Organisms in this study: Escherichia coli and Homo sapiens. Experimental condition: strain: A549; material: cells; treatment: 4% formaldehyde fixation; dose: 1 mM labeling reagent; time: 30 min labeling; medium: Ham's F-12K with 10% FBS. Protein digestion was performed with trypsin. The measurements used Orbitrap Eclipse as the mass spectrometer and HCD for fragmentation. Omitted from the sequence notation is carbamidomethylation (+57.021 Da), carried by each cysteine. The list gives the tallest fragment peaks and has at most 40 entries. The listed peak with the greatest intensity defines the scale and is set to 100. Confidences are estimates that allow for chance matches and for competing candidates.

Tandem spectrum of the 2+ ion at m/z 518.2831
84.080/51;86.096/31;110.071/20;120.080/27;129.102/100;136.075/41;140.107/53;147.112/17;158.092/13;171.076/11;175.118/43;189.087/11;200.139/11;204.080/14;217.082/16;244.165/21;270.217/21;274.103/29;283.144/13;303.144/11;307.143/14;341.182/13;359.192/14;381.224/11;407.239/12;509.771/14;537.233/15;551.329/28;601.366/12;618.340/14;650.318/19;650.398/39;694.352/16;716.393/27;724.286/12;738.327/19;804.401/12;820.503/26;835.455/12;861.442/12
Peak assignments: [(175.118, "y1 +R"), (601.366, "y4 +ELK(prop)"), (716.393, "y5 +D"), (861.442, "b6"), (158.092, "y1-NH3"), (303.144, "b2-NH3"), (509.771, "precursor-NH3 2+"), (86.096, "L/I immonium"), (136.075, "Y immonium")]
Suggested sequence: YRDELK(prop)R
ID confidence: 90%
Mods: propionylation on K6 | Error: +0.7 ppm | Share of listed intensity explained: 23% | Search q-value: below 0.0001 | Protein: DNA replication licensing factor MCM5 (MCM5, P33992) | Position in protein: 55-61 | Species: Homo sapiens | Stretches of unproven order: Y1-R2, E4-K6